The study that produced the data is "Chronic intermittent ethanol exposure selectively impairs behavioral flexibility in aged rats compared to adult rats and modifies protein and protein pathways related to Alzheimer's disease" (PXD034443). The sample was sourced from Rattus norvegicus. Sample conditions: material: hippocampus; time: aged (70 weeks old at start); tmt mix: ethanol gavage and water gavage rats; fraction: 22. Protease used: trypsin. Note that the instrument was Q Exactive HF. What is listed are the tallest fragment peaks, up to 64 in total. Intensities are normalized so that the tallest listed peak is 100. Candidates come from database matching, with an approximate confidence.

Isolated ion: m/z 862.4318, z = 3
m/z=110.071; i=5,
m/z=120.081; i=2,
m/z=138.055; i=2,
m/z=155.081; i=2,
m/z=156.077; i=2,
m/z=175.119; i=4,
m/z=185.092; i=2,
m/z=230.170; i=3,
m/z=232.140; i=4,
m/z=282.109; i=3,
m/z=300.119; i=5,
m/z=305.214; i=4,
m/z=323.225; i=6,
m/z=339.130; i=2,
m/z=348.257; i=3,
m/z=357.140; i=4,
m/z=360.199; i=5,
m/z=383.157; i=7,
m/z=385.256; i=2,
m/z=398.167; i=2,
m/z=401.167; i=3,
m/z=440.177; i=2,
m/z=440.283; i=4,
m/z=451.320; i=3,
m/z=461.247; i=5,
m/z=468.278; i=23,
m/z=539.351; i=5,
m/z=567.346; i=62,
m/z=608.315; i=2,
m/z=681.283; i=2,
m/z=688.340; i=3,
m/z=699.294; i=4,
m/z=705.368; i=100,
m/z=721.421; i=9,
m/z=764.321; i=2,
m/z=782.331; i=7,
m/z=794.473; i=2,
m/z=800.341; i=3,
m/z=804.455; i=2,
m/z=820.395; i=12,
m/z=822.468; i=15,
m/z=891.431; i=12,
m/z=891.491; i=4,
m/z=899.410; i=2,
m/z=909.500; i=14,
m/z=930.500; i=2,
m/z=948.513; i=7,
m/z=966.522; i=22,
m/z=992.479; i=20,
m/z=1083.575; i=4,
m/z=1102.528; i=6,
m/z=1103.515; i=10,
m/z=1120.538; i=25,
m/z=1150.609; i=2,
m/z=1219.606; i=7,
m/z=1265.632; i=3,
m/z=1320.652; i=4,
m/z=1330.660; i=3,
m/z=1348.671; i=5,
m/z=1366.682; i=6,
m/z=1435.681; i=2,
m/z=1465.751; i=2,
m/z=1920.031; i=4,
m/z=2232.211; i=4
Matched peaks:
175.119  y1 +R
232.140  y2 +G
360.199  y4 +GA
461.247  y5 +T
608.315  y6 +F
705.368  y7 +P
820.395  y8 +D
891.431  y9 +A
992.479  y10 +T
1120.538  y11 +Q
1219.606  y12 +V
1320.652  y13 +T
1435.681  y14 +N(+0.98)
468.278  b1 +(+304.21)-Y
567.346  b2 +V
721.421  b4 +PG
822.468  b5 +T
909.500  b6 +S
966.522  b7 +G
1150.609  b9 +PS
1265.632  b10 +N(+0.98)
1366.682  b11 +T
1465.751  b12 +V
688.340  y7-NH3
1102.528  y11-H2O
1103.515  y11-NH3
804.455  b5-H2O
891.491  b6-H2O
948.513  b7-H2O
1348.671  b11-H2O
440.283  a1
539.351  a2
794.473  a5
155.081  int PG
185.092  int PS
282.109  int PSN(+0.98)-H2O
300.119  int PSN(+0.98)
357.140  int GPSN(+0.98)
401.167  int PSN(+0.98)T
120.081  imm(F)
305.214  intact tag
Peptide: (+304.21)-YVPGTSGPSN(+0.98)TVQTADPFTGAGR (confident, 99%)
Modifications: a TMTpro tag on the N-terminus and deamidation on N10; Calculated mass: 2584.2730 Da; Error: +0.2 ppm; Cleavages seen: 19 of 22; Organism: Rattus norvegicus; Order not fixed by the main ion series: P3-G4, P8-S9, G20-A21